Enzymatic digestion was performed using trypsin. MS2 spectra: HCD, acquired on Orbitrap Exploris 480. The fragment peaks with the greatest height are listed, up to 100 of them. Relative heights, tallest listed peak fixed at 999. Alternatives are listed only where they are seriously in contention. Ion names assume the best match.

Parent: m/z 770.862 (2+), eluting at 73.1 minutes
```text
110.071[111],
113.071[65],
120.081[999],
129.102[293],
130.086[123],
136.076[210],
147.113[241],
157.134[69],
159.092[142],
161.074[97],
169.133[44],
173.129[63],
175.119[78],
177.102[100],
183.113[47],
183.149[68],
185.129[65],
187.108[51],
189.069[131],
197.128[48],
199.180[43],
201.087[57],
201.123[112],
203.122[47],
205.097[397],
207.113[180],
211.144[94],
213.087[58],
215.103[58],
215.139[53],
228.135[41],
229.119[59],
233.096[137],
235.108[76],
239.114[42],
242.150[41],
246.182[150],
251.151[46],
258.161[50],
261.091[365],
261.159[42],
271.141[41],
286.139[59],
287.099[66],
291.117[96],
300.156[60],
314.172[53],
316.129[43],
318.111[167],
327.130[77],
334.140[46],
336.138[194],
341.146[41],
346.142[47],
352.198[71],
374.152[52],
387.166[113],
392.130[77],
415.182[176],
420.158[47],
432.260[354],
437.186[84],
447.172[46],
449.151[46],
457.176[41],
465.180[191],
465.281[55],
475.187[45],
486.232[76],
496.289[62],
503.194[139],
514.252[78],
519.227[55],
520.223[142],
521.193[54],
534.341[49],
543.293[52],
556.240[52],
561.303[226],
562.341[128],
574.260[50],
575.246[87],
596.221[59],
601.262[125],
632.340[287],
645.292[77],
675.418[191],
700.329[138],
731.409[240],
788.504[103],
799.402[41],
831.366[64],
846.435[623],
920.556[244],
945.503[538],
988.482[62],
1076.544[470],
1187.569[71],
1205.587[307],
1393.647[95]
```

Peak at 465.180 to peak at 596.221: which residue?
The residue mass of methionine (M) is 131.040, which matches the gap of 131.041.

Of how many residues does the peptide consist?
Number of residues: 13.

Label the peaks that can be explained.
147.113 y_1 +K
246.182 y_2 +V
432.260 y_3 +W
561.303 y_4 +E
632.340 y_5 +A
731.409 y_6 +V
846.435 y_7 +D
945.503 y_8 +V
1076.544 y_9 +M
1205.587 y_10 +E
1393.647 y_12 +GM
205.097 b_2 +FG
336.138 b_3 +M
465.180 b_4 +E
596.221 b_5 +M
129.102 y_1-H2O
130.086 y_1-NH3
543.293 y_4-H2O
1187.569 y_10-H2O
447.172 b_4-H2O
177.102 a_2
437.186 a_4
161.074 int GM-CO
187.108 int VD-CO
189.069 int GM
201.087 int AE
215.103 int VD
233.096 int ME-CO
261.091 int ME
286.139 int DVA
300.156 int VAE
314.172 int VDV
316.129 int EW
318.111 int GME
346.142 int MVD
387.166 int AEW
392.130 int MEM
415.182 int DVAE
449.151 int GMEM
475.187 int EMVD
486.232 int VAEW
120.081 immonium F
159.092 immonium W

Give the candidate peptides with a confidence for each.
FGMEMVDVAEWVK (prob. 0.99)